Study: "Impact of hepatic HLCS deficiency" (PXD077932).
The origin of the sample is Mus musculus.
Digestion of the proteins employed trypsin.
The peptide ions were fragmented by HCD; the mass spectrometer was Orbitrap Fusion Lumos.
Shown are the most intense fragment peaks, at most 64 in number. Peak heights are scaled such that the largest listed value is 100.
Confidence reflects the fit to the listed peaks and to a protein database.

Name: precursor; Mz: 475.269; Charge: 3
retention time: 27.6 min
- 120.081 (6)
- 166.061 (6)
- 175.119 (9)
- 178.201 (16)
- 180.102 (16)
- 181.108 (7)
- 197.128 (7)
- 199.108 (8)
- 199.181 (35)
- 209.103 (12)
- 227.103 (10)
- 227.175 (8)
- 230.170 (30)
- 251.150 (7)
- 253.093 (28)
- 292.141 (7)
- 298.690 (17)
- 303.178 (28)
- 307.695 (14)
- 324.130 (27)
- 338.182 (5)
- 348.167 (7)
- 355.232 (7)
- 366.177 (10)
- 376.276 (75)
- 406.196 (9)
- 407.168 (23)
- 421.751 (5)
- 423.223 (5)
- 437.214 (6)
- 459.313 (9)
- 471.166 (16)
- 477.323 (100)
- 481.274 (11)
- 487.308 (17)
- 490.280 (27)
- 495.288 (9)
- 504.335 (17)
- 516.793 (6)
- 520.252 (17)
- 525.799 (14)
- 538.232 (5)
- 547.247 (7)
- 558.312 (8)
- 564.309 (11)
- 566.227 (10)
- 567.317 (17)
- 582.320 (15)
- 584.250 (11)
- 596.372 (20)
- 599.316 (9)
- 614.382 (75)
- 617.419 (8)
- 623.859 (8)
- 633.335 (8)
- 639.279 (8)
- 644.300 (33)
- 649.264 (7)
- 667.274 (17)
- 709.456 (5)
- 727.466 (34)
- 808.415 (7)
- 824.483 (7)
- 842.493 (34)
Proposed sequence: ILM[+15.9949]AHDIHTK[+229.1629]
Chance of being right: 0.99
Modified residues: oxidation on M3 and a TMT 6/10/11-plex tag on K10
Formula: C60[13C]4H107N16[15N]O17S
Source protein: N-acetyltaurine hydrolase (Pter, Q60866)
Location: 293-302
Measured neutral mass: 1422.785 Da
Fragment annotation: 181.108 is internal AH-CO | 199.181 is a2 | 209.103 is internal AH | 227.175 is b2 | 230.170 is intact tag | 251.150 is internal IH | 253.093 is internal HD | 298.690 is y3-H2O++ | 307.695 is y3++ | 324.130 is internal AHD | 355.232 is y4-H2O++ | 366.177 is internal HDI | 376.276 is y1 | 421.751 is y5++ | 437.214 is internal AHDI | 459.313 is y2-H2O | 471.166 is internal M[+15.9949]AHD | 477.323 is y2 | 481.274 is y6-H2O++ | 490.280 is y6++ | 516.793 is y7-H2O++ | 525.799 is y7++ | 567.317 is y8-CH4SO++ | 596.372 is y3-H2O | 599.316 is y8++ | 614.382 is y3 | 633.335 is b6-CH4SO | 709.456 is y4-H2O | 727.466 is y4 | 824.483 is y5-H2O | 842.493 is y5